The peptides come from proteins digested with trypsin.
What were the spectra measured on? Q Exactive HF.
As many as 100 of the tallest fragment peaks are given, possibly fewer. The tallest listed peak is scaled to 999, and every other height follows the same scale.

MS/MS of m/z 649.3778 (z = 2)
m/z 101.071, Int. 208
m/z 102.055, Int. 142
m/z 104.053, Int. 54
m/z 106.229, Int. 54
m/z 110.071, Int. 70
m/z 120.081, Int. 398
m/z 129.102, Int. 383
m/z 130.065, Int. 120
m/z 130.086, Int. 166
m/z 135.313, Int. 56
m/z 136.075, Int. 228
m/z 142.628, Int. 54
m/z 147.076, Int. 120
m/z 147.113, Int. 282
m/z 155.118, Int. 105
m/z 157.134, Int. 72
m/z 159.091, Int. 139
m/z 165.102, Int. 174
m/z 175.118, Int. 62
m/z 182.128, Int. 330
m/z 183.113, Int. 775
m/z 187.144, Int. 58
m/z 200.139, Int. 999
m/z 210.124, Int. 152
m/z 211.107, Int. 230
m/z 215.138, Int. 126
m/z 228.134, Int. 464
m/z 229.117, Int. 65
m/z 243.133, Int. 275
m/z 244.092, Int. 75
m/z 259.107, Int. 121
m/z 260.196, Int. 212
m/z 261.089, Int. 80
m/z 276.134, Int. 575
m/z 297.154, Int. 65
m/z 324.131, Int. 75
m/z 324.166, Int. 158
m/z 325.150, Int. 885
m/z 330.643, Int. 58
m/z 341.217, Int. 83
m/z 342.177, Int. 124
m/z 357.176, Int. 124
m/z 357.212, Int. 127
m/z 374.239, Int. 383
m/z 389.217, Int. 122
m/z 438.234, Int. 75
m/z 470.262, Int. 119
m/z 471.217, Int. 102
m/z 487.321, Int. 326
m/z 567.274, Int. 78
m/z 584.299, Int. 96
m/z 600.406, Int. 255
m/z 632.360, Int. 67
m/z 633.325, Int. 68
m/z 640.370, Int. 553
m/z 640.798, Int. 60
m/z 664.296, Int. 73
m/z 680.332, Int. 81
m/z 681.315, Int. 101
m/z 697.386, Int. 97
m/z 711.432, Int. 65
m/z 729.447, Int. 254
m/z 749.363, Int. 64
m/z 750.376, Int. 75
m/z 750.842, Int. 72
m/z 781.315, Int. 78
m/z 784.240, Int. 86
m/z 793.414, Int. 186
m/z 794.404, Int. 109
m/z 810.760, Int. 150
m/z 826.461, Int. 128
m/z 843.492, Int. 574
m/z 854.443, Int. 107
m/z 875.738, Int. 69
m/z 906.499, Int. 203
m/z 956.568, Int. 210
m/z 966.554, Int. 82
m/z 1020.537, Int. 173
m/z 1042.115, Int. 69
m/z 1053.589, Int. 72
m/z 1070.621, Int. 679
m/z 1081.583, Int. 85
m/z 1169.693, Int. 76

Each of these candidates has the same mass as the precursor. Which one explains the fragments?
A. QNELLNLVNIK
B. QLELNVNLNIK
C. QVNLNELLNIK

C, sequence QVNLNELLNIK.

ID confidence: high
Fragment annotation: 200.14 (a2) | 325.15 (b3-NH3) | 1070.62 (y9) | 843.49 (y7) | 640.37 (p-H2O^2) | 228.13 (b2) | 129.10 (y1-H2O) | 374.24 (y3) | 487.32 (y4) | 147.11 (y1) | 243.13 (internal-EL) | 600.41 (y5) | 729.45 (y6) | 211.11 (b2-NH3) | 260.20 (y2) | 956.57 (y8) | 101.07 (a1) | 906.50 (b8-H2O) | 793.41 (b7-H2O) | 1020.54 (b9-H2O) | 130.09 (y1-NH3) | 324.17 (b3-H2O) | 210.12 (b2-H2O) | 102.06 (imm. E) | 826.46 (y7-NH3) | 357.21 (y3-NH3) | 215.14 (internal-EL-CO) | 342.18 (b3) | 357.18 (internal-LNE) | 470.26 (internal-LNEL) | 794.40 (b7-NH3) | 471.22 (internal-NLNE) | 681.32 (b6-NH3) | 341.22 (internal-LLN) | 680.33 (b6-H2O) | 1169.69 (y10) | 438.23 (b4-NH3) | 244.09 (internal-NE) | 1053.59 (y9-NH3) | 711.43 (y6-H2O)